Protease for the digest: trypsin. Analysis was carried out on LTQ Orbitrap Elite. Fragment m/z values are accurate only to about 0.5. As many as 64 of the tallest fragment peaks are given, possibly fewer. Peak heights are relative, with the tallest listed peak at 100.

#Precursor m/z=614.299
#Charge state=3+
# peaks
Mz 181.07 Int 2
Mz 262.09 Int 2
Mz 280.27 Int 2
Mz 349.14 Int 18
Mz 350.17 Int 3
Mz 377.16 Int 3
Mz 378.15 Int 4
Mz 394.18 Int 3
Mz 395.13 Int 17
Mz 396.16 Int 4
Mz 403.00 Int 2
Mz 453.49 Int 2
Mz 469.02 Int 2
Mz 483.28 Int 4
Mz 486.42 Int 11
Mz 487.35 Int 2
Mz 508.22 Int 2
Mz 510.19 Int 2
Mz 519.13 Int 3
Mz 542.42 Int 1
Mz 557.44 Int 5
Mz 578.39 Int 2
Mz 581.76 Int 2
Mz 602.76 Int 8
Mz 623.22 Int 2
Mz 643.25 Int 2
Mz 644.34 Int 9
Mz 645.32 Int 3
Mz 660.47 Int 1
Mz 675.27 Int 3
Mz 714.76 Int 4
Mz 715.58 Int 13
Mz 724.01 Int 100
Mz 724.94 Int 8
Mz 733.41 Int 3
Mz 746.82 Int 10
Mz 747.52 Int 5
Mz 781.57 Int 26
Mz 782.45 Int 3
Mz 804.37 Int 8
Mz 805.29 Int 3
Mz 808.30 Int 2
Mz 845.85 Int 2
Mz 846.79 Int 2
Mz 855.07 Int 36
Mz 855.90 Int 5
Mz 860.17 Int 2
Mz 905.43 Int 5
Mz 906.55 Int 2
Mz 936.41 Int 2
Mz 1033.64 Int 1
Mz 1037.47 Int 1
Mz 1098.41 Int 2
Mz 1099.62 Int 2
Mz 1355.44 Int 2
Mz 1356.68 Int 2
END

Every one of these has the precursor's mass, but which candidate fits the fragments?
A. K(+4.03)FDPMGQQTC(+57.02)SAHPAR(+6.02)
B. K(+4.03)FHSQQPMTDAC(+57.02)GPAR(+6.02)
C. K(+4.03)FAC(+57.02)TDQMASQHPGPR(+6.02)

A; K(+4.03)FDPMGQQTC(+57.02)SAHPAR(+6.02).

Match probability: 99%
Explained peaks: 724.01 = y_13²⁺, 855.07 = y_15²⁺, 781.57 = y_14²⁺, 349.14 = y_3, 395.13 = b_3, 486.42 = y_4, 746.82 = b_13²⁺, 644.34 = y_6, 804.37 = y_7, 905.43 = y_8, 557.44 = y_5, 396.16 = b_3 isotope, 378.15 = b_3-NH3, 675.27 = y_12²⁺, 377.16 = b_3-H2O, 519.13 = b_9²⁺, 350.17 = y_3 isotope, 645.32 = y_6 isotope, 805.29 = y_7 isotope, 808.30 = b_7, 623.22 = b_5, 906.55 = y_8 isotope, 453.49 = y_8²⁺, 487.35 = y_4 isotope, 936.41 = b_8, 1037.47 = b_9